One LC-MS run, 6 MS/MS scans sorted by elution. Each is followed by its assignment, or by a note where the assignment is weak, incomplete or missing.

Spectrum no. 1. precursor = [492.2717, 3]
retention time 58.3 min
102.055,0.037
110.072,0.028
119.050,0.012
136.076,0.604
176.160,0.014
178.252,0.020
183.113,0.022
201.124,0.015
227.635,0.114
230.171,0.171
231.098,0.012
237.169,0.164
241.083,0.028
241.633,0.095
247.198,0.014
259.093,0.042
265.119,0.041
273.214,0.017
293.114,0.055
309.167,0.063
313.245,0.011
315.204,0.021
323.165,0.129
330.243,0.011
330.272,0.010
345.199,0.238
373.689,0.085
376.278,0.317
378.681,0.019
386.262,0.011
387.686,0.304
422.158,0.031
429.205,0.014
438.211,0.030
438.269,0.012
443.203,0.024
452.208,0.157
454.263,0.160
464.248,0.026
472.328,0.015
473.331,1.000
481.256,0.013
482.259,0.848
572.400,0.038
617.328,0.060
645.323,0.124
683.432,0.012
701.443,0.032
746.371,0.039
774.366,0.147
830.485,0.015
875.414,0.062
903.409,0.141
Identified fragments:
376.278  y1
473.331  y2
237.169  y2^2
572.400  y3
701.443  y4
830.485  y5
345.199  b1
482.259  b2
241.633  b2^2
645.323  b3
323.165  b3^2
774.366  b4
387.686  b4^2
903.409  b5
452.208  b5^2
683.432  y4-18
464.248  b2-18
378.681  b4-18^2
443.203  b5-18^2
454.263  a2
617.328  a3
746.371  a4
875.414  a5
231.098  int(EE-28)
241.083  int(EE-18)
259.093  int(EE)
265.119  int(YE-28)
293.114  int(YE)
422.158  int(YEE)
102.055  imm E
110.072  imm H
136.076  imm Y
230.171  whole tag
Proposed peptide: [TMT6plex]-DHYEEVPK[TMT6plex]
Confidence: 0.99
Mods: a TMT 6/10/11-plex tag on the N-terminus and a TMT 6/10/11-plex tag on K8; Monoisotopic mass: 1473.7869 Da; Cleavages seen: 7 of 7; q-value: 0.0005

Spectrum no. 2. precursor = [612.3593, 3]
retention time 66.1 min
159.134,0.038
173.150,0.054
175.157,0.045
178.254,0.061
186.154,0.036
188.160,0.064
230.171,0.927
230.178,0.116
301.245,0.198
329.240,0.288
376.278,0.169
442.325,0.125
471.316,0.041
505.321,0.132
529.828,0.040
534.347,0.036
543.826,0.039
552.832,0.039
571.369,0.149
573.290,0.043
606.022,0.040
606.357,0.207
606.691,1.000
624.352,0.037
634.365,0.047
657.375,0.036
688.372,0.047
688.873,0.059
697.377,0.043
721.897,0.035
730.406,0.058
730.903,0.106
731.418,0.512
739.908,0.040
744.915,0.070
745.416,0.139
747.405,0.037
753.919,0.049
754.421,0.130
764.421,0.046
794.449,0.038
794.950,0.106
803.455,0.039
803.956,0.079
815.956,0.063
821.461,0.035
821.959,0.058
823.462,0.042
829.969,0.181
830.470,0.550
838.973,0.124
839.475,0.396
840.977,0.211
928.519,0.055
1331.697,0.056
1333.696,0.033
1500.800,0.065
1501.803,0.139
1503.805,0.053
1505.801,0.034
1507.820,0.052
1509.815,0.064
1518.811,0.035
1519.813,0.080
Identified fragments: nothing assigned
Proposed peptide: unknown

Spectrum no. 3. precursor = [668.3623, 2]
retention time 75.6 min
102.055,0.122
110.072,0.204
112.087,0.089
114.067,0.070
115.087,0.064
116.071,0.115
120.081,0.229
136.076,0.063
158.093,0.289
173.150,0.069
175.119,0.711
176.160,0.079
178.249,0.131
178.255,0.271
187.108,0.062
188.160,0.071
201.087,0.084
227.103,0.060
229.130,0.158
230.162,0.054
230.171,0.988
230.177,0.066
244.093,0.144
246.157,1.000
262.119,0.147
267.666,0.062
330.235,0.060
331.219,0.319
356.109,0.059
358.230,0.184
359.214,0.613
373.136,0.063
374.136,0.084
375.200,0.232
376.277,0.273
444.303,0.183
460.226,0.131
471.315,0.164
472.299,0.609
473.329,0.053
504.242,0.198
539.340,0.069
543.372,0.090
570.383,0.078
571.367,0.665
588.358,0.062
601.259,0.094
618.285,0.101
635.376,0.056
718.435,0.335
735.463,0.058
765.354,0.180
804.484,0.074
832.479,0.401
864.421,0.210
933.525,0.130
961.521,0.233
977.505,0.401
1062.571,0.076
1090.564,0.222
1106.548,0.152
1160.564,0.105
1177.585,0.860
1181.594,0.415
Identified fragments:
175.119  y1
246.157  y2
375.200  y3
504.242  y4
618.285  y5
765.354  y6
864.421  y7
977.505  y8
359.214  b1
472.299  b2
571.367  b3
718.435  b4
832.479  b5
961.521  b6
1090.564  b7
158.093  y1-17
229.130  y2-17
601.259  y5-17
331.219  a1
444.303  a2
543.372  a3
804.484  a5
933.525  a6
1062.571  a7
201.087  int(EA)
244.093  int(NE)
262.119  int(FN)
373.136  int(NEE)
102.055  imm E
112.087  imm R-17
120.081  imm F
230.171  whole tag
Proposed peptide: [TMT6plex]-Q[Deamidated]IVFNEEAR
Confidence: 0.99
Mods: a TMT 6/10/11-plex tag on the N-terminus and deamidation on Q1; Monoisotopic mass: 1334.7033 Da; Cleavages seen: 8 of 8; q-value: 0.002

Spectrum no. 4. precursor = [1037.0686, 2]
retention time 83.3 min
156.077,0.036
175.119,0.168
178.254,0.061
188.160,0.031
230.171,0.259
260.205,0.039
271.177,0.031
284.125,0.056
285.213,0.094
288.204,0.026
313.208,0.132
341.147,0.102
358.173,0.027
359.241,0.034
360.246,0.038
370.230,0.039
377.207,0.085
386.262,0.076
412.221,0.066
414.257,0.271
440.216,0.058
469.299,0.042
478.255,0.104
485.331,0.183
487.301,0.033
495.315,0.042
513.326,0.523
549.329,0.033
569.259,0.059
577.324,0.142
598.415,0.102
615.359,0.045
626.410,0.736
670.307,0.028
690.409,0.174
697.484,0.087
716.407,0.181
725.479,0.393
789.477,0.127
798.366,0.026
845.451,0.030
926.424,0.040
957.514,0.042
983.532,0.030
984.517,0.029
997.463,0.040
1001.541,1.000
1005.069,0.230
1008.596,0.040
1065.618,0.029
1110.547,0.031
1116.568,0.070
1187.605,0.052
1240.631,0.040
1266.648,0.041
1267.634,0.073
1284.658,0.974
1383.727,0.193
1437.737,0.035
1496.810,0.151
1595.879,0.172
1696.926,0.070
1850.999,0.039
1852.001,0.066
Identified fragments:
175.119  y1
288.204  y2
359.241  y3
487.301  y4
615.359  y5
716.407  y6
845.451  y7
1001.541  y9
1116.568  y10
1187.605  y11
1284.658  y12
1383.727  y13
1496.810  y14
1595.879  y15
1696.926  y16
377.207  b1
478.255  b2
577.324  b3
690.409  b4
789.477  b5
271.177  y2-17
983.532  y9-18
984.517  y9-17
1266.648  y12-18
1267.634  y12-17
414.257  b2-64
513.326  b3-64
626.410  b4-64
725.479  b5-64
1008.596  b8-64
1065.618  b9-64
549.329  a3
1005.069  precursor-64^2
284.125  int(PAD)
341.147  int(PADG)
358.173  int(TQQ)
440.216  int(PADGV)
569.259  int(PADGVE)
230.171  whole tag
Proposed peptide: [TMT6plex]-M[Oxidation]TVLVPADGVETQQAIR
Confidence: 0.99
Mods: a TMT 6/10/11-plex tag on the N-terminus and oxidation on M1; Monoisotopic mass: 2072.1139 Da; Cleavages seen: 15 of 16; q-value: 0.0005

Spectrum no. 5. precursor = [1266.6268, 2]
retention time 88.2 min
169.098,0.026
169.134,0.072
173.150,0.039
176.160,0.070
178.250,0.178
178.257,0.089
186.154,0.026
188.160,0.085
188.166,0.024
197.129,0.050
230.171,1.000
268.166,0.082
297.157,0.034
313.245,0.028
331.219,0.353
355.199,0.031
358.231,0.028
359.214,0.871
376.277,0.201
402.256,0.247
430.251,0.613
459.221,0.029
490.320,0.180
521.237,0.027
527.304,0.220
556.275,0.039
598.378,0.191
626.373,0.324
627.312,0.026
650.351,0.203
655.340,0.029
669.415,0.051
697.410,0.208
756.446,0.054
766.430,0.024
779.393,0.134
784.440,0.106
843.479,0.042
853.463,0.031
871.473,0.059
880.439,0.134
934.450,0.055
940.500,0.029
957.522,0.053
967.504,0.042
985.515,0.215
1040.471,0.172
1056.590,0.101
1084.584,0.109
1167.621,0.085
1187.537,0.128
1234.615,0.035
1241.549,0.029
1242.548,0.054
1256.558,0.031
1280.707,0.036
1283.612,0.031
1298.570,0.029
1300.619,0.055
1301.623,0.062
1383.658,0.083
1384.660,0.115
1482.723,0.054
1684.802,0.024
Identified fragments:
376.277  y1
490.320  y2
650.351  y3
779.393  y4
880.439  y5
1040.471  y6
1187.537  y7
1300.619  y8
359.214  b1
430.251  b2
527.304  b3
626.373  b4
697.410  b5
784.440  b6
871.473  b7
985.515  b8
1084.584  b9
1383.658  y9-64
1482.723  y10-64
766.430  b6-18
853.463  b7-18
967.504  b8-18
1167.621  b10-64
1280.707  b11-64
331.219  a1
402.256  a2
598.378  a4
669.415  a5
756.446  a6
843.479  a7
957.522  a8
1056.590  a9
169.098  int(AP)
169.134  int(PV-28)
197.129  int(PV)
268.166  int(APV)
355.199  int(PVAS)
556.275  int(PVASSN)
230.171  whole tag
1301.623  y8 M+1
1384.660  y9-64 M+1
Proposed peptide: [TMT6plex]-EAPVASSNVM[Oxidation]LFC[Carbamidomethyl]TEC[Carbamidomethyl]NK[TMT6plex] as its M+1 isotope
Confidence: 0.99
Mods: a TMT 6/10/11-plex tag on the N-terminus, oxidation on M10, carbamidomethylation on C13, carbamidomethylation on C16 and a TMT 6/10/11-plex tag on K18; Monoisotopic mass: 2530.2272 Da; Cleavages seen: 17 of 17; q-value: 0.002

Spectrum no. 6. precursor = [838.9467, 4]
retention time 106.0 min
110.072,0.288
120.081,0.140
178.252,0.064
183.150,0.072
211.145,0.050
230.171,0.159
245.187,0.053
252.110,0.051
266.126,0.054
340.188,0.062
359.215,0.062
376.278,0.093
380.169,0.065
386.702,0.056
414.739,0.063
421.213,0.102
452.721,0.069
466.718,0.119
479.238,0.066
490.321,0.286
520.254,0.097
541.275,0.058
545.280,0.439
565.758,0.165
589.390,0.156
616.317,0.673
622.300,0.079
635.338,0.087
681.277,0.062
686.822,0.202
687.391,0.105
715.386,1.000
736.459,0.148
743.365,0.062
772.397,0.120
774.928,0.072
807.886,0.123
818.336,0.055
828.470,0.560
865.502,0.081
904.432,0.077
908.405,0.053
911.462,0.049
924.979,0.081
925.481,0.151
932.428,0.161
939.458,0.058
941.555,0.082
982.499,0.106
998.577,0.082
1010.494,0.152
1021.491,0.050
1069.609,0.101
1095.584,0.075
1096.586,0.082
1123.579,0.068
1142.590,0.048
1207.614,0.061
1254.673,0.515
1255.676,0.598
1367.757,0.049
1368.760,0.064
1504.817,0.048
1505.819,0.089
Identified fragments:
245.187  y2
1254.673  y12
1367.757  y13
1504.817  y14
1142.590  y21^2
359.215  b1
545.280  b3
616.317  b4
715.386  b5
828.470  b6
941.555  b7
998.577  b8
1069.609  b9
924.979  b16^2
687.391  a5
183.150  int(LP-28)
211.145  int(LP)
252.110  int(GGH)
266.126  int(HQ)
380.169  int(GGHQ)
541.275  int(PASER)
110.072  imm H
230.171  whole tag
925.481  b16^2 M+1
1255.676  y12 M+1
1368.760  y13 M+1
Proposed peptide: [TMT6plex]-EADAVLLGAVGGHQWDHLPASERPETAALL
Confidence: 0.90
Mods: a TMT 6/10/11-plex tag on the N-terminus; Monoisotopic mass: 3351.7414 Da; Cleavages seen: 12 of 29; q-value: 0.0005

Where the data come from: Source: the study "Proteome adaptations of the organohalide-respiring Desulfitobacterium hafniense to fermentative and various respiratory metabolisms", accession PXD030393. organism=Desulfitobacterium hafniense DCB-2. The sample: strain: DCB-2; material: cells; extract: OFF-Gel peptide fraction; fraction: 02. The digesting enzyme was trypsin. Measured on Orbitrap Fusion Lumos (HCD).